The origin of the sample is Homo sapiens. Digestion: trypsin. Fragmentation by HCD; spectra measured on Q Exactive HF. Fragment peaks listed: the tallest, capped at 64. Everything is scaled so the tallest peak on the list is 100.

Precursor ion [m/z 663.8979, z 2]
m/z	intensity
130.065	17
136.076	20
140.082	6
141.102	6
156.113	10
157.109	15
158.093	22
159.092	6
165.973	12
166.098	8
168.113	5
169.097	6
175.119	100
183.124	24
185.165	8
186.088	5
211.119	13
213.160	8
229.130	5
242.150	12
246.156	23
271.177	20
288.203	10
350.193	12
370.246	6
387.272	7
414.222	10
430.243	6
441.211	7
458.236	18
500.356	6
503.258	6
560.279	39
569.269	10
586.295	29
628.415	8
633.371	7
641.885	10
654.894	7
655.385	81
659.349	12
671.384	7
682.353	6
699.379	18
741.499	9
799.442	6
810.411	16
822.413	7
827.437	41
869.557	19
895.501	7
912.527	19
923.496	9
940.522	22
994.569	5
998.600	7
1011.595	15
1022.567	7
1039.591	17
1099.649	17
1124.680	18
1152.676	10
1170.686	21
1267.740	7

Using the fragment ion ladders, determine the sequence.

Precursor m/z 663.8979, charge 2+, neutral mass 1325.781 Da.

Take water plus a proton (19.018) as the start and read the y series from the C-terminus:
y1 175.119: +156.101 = R
y2 288.203: +113.084 = L/I
y3 387.272: +99.069 = V
y4 500.356: +113.084 = L/I
y5 628.415: +128.059 = Q
y6 741.499: +113.084 = L/I
y7 869.557: +128.058 = Q
y8 998.600: +129.043 = E
y9 1099.649: +101.049 = T
y10 1170.686: +71.037 = A
Delta mass, final y ion to intact peptide (MH+): 156.10 = R

b series | from N-terminus | start H+ (1.007):
b ion 458.236: +457.229 = a gap (residues unknown)
b ion 586.295: +128.059 = Q
b ion 699.379: +113.084 = L/I
b ion 827.437: +128.058 = Q
b ion 940.522: +113.085 = L/I
b ion 1039.591: +99.069 = V
b ion 1152.676: +113.085 = L/I
Gap from the last b ion to MH+ - H2O: 156.10 = R

The peptide matched here is RATEQLQIVLR; its mass is calculated as 1325.778 Da. The steps do not tell L from I, so the letters chosen there are not shown by the ladders.

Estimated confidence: firm, 99%
Fragment ions:
mz,ion
157.11,y1-H2O
158.09,y1-NH3
175.12,y1
185.17,int. IV-CO
211.12,b2-NH3
213.16,int. IV
242.15,int. QL
271.18,y2-NH3
288.20,y2
350.19,b6²⁺
370.25,y3-NH3
387.27,y3
414.22,b7²⁺
430.24,a4
441.21,b4-NH3
458.24,b4
500.36,y4
569.27,b5-NH3
586.30,b5
628.42,y5
654.89,prec-H2O²⁺
655.39,prec-NH3²⁺
671.38,a6
682.35,b6-NH3
699.38,b6
741.50,y6
799.44,a7
810.41,b7-NH3
827.44,b7
869.56,y7
912.53,a8
923.50,b8-NH3
940.52,b8
998.60,y8
1011.60,a9
1022.57,b9-NH3
1039.59,b9
1099.65,y9
1124.68,a10
1152.68,b10
1170.69,y10